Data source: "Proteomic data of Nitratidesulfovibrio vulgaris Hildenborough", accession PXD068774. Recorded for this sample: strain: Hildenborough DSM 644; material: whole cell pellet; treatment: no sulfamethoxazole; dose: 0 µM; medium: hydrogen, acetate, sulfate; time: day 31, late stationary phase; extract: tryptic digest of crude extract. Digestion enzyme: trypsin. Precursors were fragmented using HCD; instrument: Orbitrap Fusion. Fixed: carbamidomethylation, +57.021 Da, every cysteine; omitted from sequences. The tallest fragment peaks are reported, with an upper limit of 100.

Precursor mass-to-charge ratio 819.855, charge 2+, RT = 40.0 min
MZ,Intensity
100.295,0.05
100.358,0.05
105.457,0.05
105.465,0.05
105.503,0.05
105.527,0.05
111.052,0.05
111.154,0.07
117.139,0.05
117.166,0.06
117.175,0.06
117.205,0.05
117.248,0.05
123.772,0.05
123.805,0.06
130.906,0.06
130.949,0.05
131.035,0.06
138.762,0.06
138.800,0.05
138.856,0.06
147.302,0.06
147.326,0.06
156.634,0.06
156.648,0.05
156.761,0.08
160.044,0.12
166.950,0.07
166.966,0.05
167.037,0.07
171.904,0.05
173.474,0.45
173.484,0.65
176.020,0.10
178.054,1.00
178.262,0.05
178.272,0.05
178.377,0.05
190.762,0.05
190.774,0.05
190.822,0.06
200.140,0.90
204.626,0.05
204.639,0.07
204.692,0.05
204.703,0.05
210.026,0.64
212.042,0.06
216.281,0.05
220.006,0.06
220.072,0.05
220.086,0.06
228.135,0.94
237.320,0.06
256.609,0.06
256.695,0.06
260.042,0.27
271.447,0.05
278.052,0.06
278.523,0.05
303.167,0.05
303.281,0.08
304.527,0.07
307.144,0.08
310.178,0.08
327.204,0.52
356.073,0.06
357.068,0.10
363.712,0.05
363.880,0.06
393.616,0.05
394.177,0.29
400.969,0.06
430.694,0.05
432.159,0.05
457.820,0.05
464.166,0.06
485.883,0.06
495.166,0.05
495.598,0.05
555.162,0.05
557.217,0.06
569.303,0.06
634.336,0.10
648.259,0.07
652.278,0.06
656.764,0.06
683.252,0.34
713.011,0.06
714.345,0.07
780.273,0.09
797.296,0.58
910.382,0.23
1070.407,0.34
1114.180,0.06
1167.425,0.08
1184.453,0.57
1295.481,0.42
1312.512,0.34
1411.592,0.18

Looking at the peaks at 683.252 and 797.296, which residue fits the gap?
They sit 114.044 apart, and that matches asparagine (N) (residue mass 114.043).

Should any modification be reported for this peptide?
No, none to report.

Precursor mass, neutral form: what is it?
A neutral mass of 1637.695 Da follows from (m/z − 1.00728) × 2.

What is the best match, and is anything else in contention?
NLVQNCINCESCK (confidence 99%)

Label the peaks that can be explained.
{"307.144": "y2 +CK", "394.177": "y3 +S", "683.252": "y5 +CE", "797.296": "y6 +N", "910.382": "y7 +I", "1070.407": "y8 +C", "1184.453": "y9 +N", "1312.512": "y10 +Q", "656.764": "y10++", "1411.592": "y11 +V", "228.135": "b2 +NL", "327.204": "b3 +V", "569.303": "b5 +QN", "780.273": "y6-NH3", "1167.425": "y9-NH3", "1295.481": "y10-NH3", "310.178": "b3-NH3", "200.140": "a2"}